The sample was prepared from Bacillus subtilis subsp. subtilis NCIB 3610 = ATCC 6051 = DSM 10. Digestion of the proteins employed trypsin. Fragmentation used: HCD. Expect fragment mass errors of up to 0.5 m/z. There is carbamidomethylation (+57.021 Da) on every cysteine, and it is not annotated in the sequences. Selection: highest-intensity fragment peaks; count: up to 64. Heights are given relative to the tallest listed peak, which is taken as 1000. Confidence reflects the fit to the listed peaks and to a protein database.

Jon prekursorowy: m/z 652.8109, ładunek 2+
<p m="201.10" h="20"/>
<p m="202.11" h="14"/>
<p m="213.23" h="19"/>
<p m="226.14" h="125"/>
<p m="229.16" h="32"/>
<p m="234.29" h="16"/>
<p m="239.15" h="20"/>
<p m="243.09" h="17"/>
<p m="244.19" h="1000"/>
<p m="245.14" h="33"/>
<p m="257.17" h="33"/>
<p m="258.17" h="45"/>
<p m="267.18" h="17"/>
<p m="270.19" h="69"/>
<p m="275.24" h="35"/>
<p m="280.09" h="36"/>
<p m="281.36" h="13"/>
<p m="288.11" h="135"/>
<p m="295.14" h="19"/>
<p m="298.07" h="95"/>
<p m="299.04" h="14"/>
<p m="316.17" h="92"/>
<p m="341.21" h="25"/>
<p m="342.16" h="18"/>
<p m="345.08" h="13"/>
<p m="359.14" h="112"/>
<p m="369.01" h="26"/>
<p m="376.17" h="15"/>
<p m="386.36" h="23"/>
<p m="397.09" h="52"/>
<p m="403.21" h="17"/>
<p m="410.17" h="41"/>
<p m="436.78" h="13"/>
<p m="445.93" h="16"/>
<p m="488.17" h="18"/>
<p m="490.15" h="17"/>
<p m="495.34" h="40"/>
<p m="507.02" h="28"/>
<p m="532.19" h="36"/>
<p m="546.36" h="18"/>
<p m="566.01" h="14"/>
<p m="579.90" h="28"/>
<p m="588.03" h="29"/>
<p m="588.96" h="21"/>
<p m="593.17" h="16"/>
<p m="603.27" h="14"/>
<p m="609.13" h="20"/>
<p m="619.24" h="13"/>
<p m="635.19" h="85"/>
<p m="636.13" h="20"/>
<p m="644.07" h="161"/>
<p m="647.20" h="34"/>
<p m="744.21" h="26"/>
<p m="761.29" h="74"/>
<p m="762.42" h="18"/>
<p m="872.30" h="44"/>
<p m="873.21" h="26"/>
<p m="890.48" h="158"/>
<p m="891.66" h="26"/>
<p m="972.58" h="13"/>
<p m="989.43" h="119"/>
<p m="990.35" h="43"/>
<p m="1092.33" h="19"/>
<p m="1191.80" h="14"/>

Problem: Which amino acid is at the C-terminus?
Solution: K, that is, lysine.

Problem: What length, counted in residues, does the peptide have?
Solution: It contains 10 residues.

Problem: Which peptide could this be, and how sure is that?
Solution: EWVENDEQKK
Confidence: firm

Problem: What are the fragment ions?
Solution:
644.07,precursor-H2O(2+)
890.48,y7
288.11,a2
989.43,y8
298.07,b2-H2O
316.17,b2
761.29,y6
397.09,b3-H2O
258.17,y2-NH3
872.30,y7-H2O
990.35,y8+i
495.34,y8(2+)
532.19,y4
275.24,y2
647.20,y5
257.17,y2-H2O
891.66,y7+i
873.21,y7-H2O+i
744.21,y6-NH3
762.42,y6+i